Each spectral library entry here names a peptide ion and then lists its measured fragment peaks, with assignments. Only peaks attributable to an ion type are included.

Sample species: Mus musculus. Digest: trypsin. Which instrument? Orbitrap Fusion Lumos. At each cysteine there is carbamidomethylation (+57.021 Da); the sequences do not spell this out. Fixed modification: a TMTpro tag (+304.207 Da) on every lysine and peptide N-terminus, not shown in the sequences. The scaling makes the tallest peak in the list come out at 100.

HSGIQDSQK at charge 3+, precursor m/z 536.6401
| 101.071 | 36 | <Imm-Q>,
| 110.072 | 30 | <Imm-H>,
| 221.642 | 33 | <b1++>,
| 256.153 | 20 | <b2-H2O++>,
| 265.159 | 37 | <b2++>,
| 284.663 | 90 | <b3-H2O++>,
| 293.668 | 73 | <b3++>,
| 305.217 | 47 | <whole tag>,
| 414.286 | 17 | <a1>,
| 442.276 | 41 | <b1>,
| 451.323 | 85 | <y1>,
| 529.310 | 25 | <b2>,
| 562.354 | 27 | <y2-NH3>,
| 579.381 | 27 | <y2>,
| 586.332 | 100 | <b3>,
| 666.411 | 27 | <y3>,
| 699.414 | 34 | <b4>,
| 763.428 | 14 | <y4-H2O>,
| 781.447 | 37 | <y4>
Conf.: 0.99

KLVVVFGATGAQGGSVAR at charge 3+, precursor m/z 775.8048
| 120.081 | 35 | <Imm-F>,
| 175.119 | 65 | <y1>,
| 305.216 | 61 | <whole tag>,
| 369.264 | 49 | <b1++>,
| 425.806 | 75 | <b2++>,
| 475.343 | 100 | <b3++>,
| 524.874 | 83 | <b4++>,
| 574.404 | 50 | <b5++>,
| 802.417 | 44 | <y9>,
| 903.465 | 38 | <y10>,
| 1031.515 | 63 | <y12>,
| 1178.605 | 71 | <y13>,
| 1277.674 | 64 | <y14>,
| 1376.749 | 69 | <y15>
Conf.: 0.99

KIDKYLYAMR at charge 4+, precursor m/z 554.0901
| 136.077 | 37 | <Imm-Y>,
| 158.092 | 24 | <y1-NH3>,
| 175.120 | 100 | <y1>,
| 289.132 | 14 | <y2-NH3>,
| 305.216 | 32 | <whole tag>,
| 377.196 | 16 | <y3>,
| 466.649 | 24 | <b4+++>,
| 483.322 | 27 | <b3++>,
| 521.003 | 23 | <b5+++>,
| 540.258 | 28 | <y4>,
| 558.699 | 20 | <b6+++>,
| 624.863 | 25 | <y7++>,
| 653.344 | 22 | <y5>,
| 816.413 | 24 | <y6>
Conf.: 0.99